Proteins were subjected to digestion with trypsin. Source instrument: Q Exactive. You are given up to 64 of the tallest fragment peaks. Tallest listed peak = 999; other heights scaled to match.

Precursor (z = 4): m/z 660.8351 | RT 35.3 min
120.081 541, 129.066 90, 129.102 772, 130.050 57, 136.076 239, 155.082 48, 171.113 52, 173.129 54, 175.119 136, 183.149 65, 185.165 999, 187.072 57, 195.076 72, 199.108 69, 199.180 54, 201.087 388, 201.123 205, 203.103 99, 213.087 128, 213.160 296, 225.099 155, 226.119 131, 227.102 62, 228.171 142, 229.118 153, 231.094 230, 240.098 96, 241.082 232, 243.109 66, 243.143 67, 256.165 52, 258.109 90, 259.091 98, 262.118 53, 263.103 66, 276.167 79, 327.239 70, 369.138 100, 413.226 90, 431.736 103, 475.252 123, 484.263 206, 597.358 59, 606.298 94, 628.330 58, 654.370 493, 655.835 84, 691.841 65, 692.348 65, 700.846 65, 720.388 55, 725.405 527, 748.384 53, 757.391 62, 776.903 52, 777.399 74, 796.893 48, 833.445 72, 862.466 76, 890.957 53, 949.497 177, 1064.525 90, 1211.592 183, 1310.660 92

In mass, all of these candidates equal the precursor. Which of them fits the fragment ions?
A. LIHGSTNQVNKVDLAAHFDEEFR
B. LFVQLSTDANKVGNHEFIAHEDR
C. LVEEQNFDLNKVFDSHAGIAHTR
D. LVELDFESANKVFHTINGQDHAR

Choose C, LVEEQNFDLNKVFDSHAGIAHTR.

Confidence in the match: very strong, 99%
Explained peaks:
y1	175.119
y2	276.167
y3	413.226
y4	484.263
y6	654.370
y7	725.405
y8	862.466
y8^2	431.736
y9	949.497
y9^2	475.252
y10	1064.525
y11	1211.592
y11^2	606.298
y12	1310.660
y12^2	655.835
y14^2	776.903
y15^2	833.445
y16^2	890.957
b2	213.160
a2	185.165
internal AG	129.066
internal GI	171.113
internal VE-CO	201.123
internal SH	225.099
internal KV	228.171
internal VE	229.118
internal EQ-H2O	240.098
internal EE-H2O	241.082
internal QN	243.109
internal NK	243.143
internal EQ	258.109
internal EE	259.091
internal NF	262.118
internal FD	263.103
immonium F	120.081
y14^2 iso1	777.399